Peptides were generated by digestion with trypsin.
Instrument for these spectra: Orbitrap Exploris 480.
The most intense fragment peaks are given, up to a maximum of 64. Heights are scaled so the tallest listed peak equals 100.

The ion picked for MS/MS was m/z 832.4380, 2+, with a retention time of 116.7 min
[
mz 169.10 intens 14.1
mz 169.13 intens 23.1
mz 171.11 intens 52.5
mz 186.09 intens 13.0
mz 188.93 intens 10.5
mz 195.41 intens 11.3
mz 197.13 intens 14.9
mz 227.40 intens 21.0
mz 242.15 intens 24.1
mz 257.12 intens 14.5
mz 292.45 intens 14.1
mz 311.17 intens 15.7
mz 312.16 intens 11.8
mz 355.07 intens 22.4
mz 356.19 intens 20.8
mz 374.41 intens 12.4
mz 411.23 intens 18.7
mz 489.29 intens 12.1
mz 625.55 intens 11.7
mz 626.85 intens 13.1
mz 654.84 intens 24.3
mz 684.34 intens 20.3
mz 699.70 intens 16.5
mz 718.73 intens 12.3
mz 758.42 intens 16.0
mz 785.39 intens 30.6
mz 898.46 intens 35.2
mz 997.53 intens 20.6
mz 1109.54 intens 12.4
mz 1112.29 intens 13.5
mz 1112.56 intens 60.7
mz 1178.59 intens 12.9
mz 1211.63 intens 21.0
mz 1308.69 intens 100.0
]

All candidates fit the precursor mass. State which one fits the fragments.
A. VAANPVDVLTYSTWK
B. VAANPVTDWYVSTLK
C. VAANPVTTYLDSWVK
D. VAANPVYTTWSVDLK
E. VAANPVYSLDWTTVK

A, i.e. VAANPVDVLTYSTWK. Matched b and y ions stand at 11 for A, 7 for B, 7 for C, 7 for D and 7 for E.

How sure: almost certain, 99%
Interpreted peaks: internal PV-CO = 169.13, b2 = 171.11, internal AN = 186.09, internal PV = 197.13, b3 = 242.15, internal AAN = 257.12, internal NPV = 311.17, internal PVD = 312.16, b4 = 356.19, internal PVDV = 411.23, y11++ = 654.84, y5 = 684.34, y6 = 785.39, y7 = 898.46, y8 = 997.53, y9 = 1112.56, y10 = 1211.63, y11 = 1308.69